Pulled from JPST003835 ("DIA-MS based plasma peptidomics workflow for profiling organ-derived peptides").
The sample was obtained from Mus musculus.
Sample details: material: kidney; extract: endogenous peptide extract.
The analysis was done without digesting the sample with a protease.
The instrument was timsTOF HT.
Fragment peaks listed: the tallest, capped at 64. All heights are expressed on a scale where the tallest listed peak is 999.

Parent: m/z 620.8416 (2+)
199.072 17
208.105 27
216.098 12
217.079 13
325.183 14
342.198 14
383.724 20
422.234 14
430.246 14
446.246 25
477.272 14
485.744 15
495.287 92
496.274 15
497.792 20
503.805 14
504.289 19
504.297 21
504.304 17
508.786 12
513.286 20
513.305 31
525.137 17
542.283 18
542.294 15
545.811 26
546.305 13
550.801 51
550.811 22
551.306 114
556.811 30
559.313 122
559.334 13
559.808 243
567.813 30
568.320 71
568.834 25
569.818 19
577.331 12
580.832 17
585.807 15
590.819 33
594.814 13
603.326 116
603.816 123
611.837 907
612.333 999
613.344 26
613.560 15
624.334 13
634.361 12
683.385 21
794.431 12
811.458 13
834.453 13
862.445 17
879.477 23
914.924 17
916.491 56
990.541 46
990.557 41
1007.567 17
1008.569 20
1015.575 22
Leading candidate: QPVGLRGGGGKQS
Posterior probability: 0.99
Lower-ranked matches: n/a
Modified residues: none | Elemental formula: C51H89N19O17 | Theoretical neutral mass: 1239.6684 Da | Mass error: +0.2 ppm | Share of listed intensity explained: 71% | Bonds covered: 8 of 12 | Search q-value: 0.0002 | Protein match: Kinesin-1 heavy chain (Kif5b, Q61768) | Residues: 951-963 | Precursor neutral mass: 1239.669 Da | Stretches of unproven order: R6-G10
Peak labels:
ion	m/z
y9 2+	430.246
y10	916.491
y11	1015.575
y12 2+	556.811
b3	325.183
b5	495.287
b10	879.477
b11	1007.567
b11 2+	504.289
b12 2+	568.320
y2-H2O	216.098
y2-NH3	217.079
b2-H2O	208.105
b6-NH3	634.361
b10-NH3	862.445
b11-NH3	990.541
b12-H2O 2+	559.313
b12-NH3 2+	559.808
p-H2O 2+	611.837
p-NH3 2+	612.333
b11 isotope	1008.569